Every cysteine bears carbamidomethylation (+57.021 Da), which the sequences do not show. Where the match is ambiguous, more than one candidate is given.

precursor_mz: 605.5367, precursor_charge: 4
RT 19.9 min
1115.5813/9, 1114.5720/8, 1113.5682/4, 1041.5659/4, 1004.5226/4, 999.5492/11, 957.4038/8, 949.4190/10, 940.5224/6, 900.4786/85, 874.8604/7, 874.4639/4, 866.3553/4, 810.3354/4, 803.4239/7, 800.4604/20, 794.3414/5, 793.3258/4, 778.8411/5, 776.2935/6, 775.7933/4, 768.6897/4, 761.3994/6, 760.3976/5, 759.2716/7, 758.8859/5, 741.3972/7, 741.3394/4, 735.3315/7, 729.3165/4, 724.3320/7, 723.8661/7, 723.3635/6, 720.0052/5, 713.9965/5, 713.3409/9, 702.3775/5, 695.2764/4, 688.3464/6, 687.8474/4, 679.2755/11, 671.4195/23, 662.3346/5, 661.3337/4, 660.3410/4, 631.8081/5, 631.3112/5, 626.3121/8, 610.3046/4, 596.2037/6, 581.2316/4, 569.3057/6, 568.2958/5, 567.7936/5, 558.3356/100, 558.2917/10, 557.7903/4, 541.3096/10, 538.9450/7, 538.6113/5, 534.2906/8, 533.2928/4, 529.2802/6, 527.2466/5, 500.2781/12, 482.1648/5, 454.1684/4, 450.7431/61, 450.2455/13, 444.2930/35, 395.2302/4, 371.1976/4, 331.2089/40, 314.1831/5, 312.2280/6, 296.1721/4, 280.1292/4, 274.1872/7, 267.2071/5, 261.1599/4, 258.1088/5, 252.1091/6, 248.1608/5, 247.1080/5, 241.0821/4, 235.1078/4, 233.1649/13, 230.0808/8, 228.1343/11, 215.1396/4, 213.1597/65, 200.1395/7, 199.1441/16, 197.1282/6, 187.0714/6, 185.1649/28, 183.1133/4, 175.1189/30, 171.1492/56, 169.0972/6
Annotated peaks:
171.1492  a2+
175.1189  y1+
199.1441  b2+
274.1872  y2+
314.1831  y3-NH3+
331.2089  y3+
444.2930  y4+
482.1648  int(DDNH)
527.2466  y18++++
541.3096  y5-NH3+
558.3356  y5+
671.4195  y6+
794.3414  b7+
800.4604  y7+
810.3354  b14++
866.3553  b15-NH3++
874.8604  b15++
940.5224  y9-CH4SO+
957.4038  b8+
1004.5226  y9+
1041.5659  y10-CH4SO+
Proposed peptides:
#1 VVDDNHNYKNDTGM(+15.99)ELNLGVR (99%)
Mods: oxidation on M14
Molecular formula: C100H159N31O37S
Theoretical neutral mass: 2418.1234 Da
Precursor mass error: -2.4 ppm
Bonds covered: 12 of 20
Protein match: Exported protein (VSAL_I2039, B6EHR2)
Likely interfering peptide: AGEEYM(+15.99)GPAQVEHFTK, charge 3, m/z 603.94; its peaks: y2+ 248.1608, b3+ 258.1088, y3+ 395.2302, y5+ 661.3337, y6+ 760.3976, y10+ 1113.5682

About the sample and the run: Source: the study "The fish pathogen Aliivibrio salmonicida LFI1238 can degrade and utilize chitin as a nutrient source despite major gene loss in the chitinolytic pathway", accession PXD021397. Sample from Aliivibrio salmonicida LFI1238. Conditions of this sample: strain: LFI1238; medium: minimal medium with 1% beta-chitin as sole carbon source; time: mid-exponential phase. Protease: trypsin. The instrument in this experiment was Q Exactive; ions were fragmented by HCD.